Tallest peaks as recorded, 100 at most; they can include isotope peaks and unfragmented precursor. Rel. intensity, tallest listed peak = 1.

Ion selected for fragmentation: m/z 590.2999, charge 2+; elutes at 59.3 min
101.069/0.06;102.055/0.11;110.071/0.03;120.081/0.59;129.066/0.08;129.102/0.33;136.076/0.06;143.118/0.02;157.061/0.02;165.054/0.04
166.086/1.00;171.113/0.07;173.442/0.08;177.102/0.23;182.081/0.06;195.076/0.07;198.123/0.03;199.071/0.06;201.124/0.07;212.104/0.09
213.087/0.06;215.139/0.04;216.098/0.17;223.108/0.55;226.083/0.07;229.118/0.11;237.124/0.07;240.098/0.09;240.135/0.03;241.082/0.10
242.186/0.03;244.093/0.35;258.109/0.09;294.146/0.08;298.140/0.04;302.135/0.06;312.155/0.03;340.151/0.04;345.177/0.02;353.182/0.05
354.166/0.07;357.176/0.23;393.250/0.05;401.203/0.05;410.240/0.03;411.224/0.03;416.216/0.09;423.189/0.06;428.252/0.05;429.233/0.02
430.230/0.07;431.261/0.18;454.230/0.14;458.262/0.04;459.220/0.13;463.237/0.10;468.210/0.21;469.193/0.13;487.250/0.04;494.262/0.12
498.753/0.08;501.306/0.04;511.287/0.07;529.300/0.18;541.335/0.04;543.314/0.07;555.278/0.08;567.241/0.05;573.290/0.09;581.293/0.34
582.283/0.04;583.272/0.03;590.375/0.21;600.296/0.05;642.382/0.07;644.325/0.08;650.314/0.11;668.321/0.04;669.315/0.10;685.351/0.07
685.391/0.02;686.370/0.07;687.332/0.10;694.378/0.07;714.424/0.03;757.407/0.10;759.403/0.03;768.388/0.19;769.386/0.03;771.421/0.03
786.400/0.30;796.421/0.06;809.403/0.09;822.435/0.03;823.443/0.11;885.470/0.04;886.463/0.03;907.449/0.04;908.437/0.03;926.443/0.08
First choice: QELDLSKEAF - confident
PTMs: none | Elemental formula: C52H82N12O19 | Monoisotopic mass: 1178.5819 Da | Mass error: +2.8 ppm | Matched intensity: 38% | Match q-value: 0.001 | Source protein: Type II inositol 1,4,5-trisphosphate 5-phosphatase (INPP5B, P32019) | Protein positions: 382-391 | Protein's organism: Homo sapiens
Matched peaks:
166.086,y1
120.081,F immonium
581.293,y5
468.210,b4-H2O
469.193,b4-NH3
494.262,y4
102.055,E immonium
241.082,b2-NH3
669.315,b6-NH3
463.237,b8-H2O(2+)
240.098,b2-H2O
809.403,y7
258.109,b2
416.216,internal-SKEA
926.443,b8-NH3
498.753,b9-H2O(2+)
694.378,y6
237.124,y2
354.166,b3-NH3
101.069,a1
796.421,b7-H2O
353.182,b3-H2O
582.283,b5-NH3
668.321,b6-H2O
458.262,internal-LSKE
345.177,internal-SKE
429.233,internal-LDLS
Probably co-isolated: NEIKDSVVAGF [z=2] - y2 223.108, b2 244.093, y3 294.146, b3 357.176, b5 600.296, b6 687.332, b7 786.400, y8 822.435, b8 885.470

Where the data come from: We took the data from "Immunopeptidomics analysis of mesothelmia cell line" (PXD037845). Species sampled: Homo sapiens. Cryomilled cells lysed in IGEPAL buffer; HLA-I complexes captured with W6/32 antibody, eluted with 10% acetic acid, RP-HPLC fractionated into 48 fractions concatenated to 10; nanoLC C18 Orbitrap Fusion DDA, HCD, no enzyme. Note that the peptides were measured with no protease digestion. Tandem mass spectra were obtained on Orbitrap Fusion.